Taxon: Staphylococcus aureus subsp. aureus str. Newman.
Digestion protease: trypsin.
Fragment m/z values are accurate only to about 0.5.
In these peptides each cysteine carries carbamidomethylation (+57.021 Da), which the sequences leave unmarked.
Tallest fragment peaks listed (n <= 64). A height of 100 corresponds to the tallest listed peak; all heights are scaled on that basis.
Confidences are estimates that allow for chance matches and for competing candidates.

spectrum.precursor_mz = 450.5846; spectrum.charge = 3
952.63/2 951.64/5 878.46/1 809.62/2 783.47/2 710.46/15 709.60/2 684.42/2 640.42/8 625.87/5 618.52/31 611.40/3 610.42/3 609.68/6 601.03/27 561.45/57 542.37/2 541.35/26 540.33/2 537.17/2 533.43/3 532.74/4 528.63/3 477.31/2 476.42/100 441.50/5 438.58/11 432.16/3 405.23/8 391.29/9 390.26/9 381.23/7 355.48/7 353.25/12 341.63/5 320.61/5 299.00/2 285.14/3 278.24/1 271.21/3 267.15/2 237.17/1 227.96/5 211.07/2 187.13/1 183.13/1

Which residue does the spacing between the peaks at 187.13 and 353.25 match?
The gap is 166.12, which matches arginine (R) with a heavy SILAC label, residue mass 166.11.

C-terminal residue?
Lysine (K).

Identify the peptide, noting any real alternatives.
1. VSR[+10.0083]EDIVSVAEK[+8.0142] (prob. 99%)

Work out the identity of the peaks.
187.13 [b2] | 271.21 [y5++] | 320.61 [y6++] | 353.25 [b3] | 405.23 [b7++] | 541.35 [y5] | 542.37 [y5 iso1] | 625.87 [y11++] | 640.42 [y6] | 710.46 [b6]

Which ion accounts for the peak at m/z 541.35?
The ion y5 gives the peak at m/z 541.35; it corresponds to the last 5 residues (SVAEK), charge 1+.

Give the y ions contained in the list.
y5, y6 and y11.

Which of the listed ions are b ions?
b2, b3, b6 and b7.

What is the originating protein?
Uncharacterized protein (NWMN_1187, A0A0H3KCG1), residues 395 to 406.